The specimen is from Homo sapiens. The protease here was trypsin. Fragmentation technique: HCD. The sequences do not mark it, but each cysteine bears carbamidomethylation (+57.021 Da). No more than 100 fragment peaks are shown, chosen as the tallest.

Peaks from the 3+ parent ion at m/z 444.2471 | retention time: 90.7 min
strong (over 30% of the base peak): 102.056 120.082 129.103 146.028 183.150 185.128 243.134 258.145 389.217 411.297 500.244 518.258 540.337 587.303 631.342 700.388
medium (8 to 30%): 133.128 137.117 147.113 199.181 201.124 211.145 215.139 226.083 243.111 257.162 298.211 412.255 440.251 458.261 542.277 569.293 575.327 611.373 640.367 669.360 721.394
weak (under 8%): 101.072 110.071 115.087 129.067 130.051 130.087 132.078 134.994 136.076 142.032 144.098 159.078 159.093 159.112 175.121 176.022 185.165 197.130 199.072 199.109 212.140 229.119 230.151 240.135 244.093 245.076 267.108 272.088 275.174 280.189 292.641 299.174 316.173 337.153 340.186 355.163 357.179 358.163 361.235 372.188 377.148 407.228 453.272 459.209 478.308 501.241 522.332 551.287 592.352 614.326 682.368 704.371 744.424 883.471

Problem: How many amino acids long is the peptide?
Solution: Residue count: 11.

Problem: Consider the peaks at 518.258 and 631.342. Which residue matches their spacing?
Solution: Observed 113.084, residue mass 113.084, matched to leucine or isoleucine (L/I).

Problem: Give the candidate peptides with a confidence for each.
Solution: KTLDEILENQK, 0.99

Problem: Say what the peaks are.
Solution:
| m/z | ion |
|---|---|
| 631.34 | y(5)+ |
| 518.26 | y(4)+ |
| 587.30 | b(5)+ |
| 102.06 | imm. E |
| 129.10 | y(1)-H2O+ |
| 700.39 | b(6)+ |
| 389.22 | y(3)+ |
| 500.24 | y(4)-H2O+ |
| 258.15 | y(2)-NH3+ |
| 147.11 | y(1)+ |
| 569.29 | b(5)-H2O+ |
| 458.26 | b(4)+ |
| 257.16 | y(2)-H2O+ |
| 440.25 | b(4)-H2O+ |
| 357.18 | internal LEN |
| 212.14 | b(2)-H2O+ |
| 316.17 | y(5)++ |
| 372.19 | y(3)-NH3+ |
| 358.16 | internal LDE |
| 551.29 | y(9)++ |
| 101.07 | imm. Q |
| 459.21 | internal TLDE |
| 130.09 | y(1)-NH3+ |
| 744.42 | y(6)+ |
| 682.37 | b(6)-H2O+ |
| 230.15 | b(2)+ |
| 275.17 | y(2)+ |

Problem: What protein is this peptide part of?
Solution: Utrophin (UTRN, P46939), residues 951 to 961.

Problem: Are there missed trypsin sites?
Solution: 1; cleavage was missed after K1.

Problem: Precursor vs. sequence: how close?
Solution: The expected m/z is 444.2453, making the error +4.1 ppm.

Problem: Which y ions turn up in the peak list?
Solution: y1, y2, y3, y4, y5, y6 and y9.